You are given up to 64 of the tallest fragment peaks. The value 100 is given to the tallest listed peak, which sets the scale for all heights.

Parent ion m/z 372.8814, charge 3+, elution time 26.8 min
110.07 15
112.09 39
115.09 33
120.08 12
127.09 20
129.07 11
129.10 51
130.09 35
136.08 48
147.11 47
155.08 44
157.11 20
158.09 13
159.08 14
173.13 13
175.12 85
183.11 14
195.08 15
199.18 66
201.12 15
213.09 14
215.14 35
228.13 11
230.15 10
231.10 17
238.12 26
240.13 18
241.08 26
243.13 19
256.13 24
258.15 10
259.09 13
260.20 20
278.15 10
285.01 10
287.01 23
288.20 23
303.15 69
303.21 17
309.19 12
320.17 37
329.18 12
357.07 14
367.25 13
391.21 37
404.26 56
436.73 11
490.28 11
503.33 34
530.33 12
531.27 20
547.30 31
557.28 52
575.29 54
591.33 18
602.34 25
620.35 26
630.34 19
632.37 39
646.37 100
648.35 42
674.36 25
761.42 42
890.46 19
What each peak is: y1 175.12 | y2 303.21 | y3 404.26 | y4 503.33 | y5 632.37 | y6 761.42 | y7 890.46 | y1-18 157.11 | y1-17 158.09 | y7-18^2+ 436.73 | a2 199.18 | Imm-R-17 112.09
Call: LLEEEVTKR [99%]
Modified residues: none
Explained intensity: 25%
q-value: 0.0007
From protein: Golgb1 protein (Golgb1, B2RWW2)
Protein positions: 1874-1882
Neutral mass: 1115.622 Da

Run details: The biological material was derived from Mus musculus. Conditions of this sample: strain: C57BL/6J; material: isolated lung alveolar type 2 cells; genotype: Sftpc I73T knock-in with Emc3 deletion in AT2 cells (I73T/CreERT;Emc3 flox/flox). Proteolysis was carried out with trypsin. Precursors were fragmented using HCD; instrument: Q Exactive HF.